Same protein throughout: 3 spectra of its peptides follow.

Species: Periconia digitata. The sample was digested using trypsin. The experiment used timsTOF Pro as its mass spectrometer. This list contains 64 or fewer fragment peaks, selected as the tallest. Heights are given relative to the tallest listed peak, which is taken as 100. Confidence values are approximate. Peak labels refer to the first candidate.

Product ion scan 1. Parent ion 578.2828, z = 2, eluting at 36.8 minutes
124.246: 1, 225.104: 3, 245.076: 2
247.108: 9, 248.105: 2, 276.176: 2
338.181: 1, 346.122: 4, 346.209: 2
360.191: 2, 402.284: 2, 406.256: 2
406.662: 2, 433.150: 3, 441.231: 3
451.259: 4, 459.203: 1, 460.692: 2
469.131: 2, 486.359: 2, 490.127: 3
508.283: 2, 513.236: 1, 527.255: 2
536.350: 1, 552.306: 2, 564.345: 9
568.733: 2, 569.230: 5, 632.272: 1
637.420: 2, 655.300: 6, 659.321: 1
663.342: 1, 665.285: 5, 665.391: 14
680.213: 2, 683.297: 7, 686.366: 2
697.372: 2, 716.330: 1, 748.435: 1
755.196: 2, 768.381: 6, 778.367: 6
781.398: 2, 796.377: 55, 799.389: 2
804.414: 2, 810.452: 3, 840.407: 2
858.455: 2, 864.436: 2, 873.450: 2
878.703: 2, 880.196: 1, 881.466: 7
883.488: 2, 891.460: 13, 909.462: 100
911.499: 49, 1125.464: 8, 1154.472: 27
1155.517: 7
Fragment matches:
b_2+: 245.076
y_2+: 247.108
int. ISH: 338.181
b_3+: 346.122
y_3+: 360.191
b_4+: 459.203
a_6+: 655.300
b_6-H2O+: 665.285
b_6+: 683.297
y_6+: 697.372
a_7+: 768.381
b_7-H2O+: 778.367
b_7+: 796.377
y_7+: 810.452
a_8+: 881.466
b_8-H2O+: 891.460
b_8+: 909.462
y_8+: 911.499
Peptide call: DETISHLLPM
Assignment confidence: 98%

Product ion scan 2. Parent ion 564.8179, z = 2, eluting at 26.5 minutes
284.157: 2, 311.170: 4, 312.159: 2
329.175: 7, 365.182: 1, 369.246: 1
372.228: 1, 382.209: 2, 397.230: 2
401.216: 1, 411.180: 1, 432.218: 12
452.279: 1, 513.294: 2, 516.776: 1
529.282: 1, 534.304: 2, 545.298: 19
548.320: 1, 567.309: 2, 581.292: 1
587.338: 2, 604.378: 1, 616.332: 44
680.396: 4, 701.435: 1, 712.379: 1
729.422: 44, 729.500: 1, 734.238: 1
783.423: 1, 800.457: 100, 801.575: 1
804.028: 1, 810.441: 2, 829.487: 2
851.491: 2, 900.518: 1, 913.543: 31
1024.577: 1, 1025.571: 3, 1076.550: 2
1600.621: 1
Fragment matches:
b_3-H2O+: 311.170
b_3-NH3+: 312.159
b_3+: 329.175
int. IALA: 369.246
b_4-H2O+: 382.209
y_4+: 432.218
b_5+: 513.294
y_5+: 545.298
b_6-NH3+: 567.309
y_6+: 616.332
b_7-NH3+: 680.396
y_7+: 729.422
y_8-NH3+: 783.423
y_8+: 800.457
y_9+: 913.543
Peptide call: NTIALALGAER
Assignment confidence: 99%

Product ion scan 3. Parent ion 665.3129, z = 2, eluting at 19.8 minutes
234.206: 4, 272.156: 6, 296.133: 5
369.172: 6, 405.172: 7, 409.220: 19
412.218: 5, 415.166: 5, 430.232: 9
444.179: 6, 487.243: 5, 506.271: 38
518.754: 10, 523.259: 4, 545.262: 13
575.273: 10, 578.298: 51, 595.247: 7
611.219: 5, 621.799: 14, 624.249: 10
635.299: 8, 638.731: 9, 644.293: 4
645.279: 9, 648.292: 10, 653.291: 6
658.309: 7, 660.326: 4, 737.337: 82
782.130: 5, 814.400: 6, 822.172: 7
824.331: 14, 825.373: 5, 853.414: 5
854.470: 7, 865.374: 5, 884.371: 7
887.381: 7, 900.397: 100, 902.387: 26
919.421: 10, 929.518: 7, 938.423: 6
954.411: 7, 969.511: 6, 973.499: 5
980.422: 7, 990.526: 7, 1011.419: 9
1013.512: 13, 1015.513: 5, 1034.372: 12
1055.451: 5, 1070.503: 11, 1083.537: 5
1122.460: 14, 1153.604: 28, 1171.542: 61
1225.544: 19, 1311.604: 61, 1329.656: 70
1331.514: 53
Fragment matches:
y_6++: 369.172
y_3+: 409.220
b_5-H2O+: 412.218
b_5+: 430.232
y_4+: 506.271
b_6-H2O+: 575.273
y_11++: 621.799
y_6+: 737.337
y_7+: 900.397
y_9+: 1070.503
y_10+: 1171.542
Peptide call: SATGLYC[Carbamidomethyl]APYAR
Assignment confidence: 99%

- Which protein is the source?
  Protein phosphatase PP2A regulatory subunit A (PDIGIT_LOCUS5966, A0A9W4UAX8).

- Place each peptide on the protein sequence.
  NTIALALGAER (35-45), SATGLYCAPYAR (145-156), DETISHLLPM (356-365).

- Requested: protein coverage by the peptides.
  That is 33 of 613 residues, so 5%.